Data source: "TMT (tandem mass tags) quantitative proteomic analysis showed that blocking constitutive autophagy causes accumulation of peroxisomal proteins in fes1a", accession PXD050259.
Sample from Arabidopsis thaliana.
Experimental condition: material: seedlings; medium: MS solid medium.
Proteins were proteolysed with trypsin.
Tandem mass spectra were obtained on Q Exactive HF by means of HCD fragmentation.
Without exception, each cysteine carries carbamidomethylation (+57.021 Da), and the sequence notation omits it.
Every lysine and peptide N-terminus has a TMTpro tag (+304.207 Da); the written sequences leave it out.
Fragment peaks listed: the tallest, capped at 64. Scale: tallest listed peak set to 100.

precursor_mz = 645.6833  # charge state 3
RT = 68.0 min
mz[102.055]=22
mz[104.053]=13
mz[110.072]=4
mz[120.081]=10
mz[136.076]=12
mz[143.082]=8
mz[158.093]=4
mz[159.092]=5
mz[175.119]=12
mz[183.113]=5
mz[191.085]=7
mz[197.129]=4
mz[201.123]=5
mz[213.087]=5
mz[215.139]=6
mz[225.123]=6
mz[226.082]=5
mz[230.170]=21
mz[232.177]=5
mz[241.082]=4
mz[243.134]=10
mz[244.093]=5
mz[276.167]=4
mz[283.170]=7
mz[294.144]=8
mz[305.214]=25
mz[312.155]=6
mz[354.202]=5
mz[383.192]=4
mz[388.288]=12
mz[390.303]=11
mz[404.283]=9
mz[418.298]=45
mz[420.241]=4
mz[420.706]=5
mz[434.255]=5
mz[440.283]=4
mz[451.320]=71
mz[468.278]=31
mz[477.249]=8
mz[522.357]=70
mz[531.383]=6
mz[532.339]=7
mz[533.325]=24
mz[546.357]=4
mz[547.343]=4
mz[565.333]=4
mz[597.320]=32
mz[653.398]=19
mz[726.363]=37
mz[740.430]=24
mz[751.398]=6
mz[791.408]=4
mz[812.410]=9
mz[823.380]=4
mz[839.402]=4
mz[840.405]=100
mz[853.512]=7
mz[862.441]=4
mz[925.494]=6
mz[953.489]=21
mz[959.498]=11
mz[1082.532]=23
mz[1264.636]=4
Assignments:
  451.320 y1
  522.357 y2
  653.398 y3
  740.430 y4
  853.512 y5
  468.278 b1
  597.320 b2
  726.363 b3
  840.405 b4
  953.489 b5
  1082.532 b6
  823.380 b4-NH3
  1264.636 b8-H2O
  440.283 a1
  812.410 a4
  925.494 a5
  183.113 internal LS-H2O
  201.123 internal LS
  215.139 internal LE-CO
  225.123 internal LE-H2O
  226.082 internal EN-H2O
  243.134 internal LE
  244.093 internal EN
  102.055 imm(E)
  104.053 imm(M)
  136.076 imm(Y)
  305.214 cleaved tag
Candidate sequences:
- YEENLELSMAK	near certain, 99%
Modifications: only the fixed ones
Molecular formula: C73[13C]14H141N15[15N]4O27S
Error: -1.8 ppm
Bond coverage: 10 of 10
Measured neutral mass: 1934.028 Da
Order taken from the database: none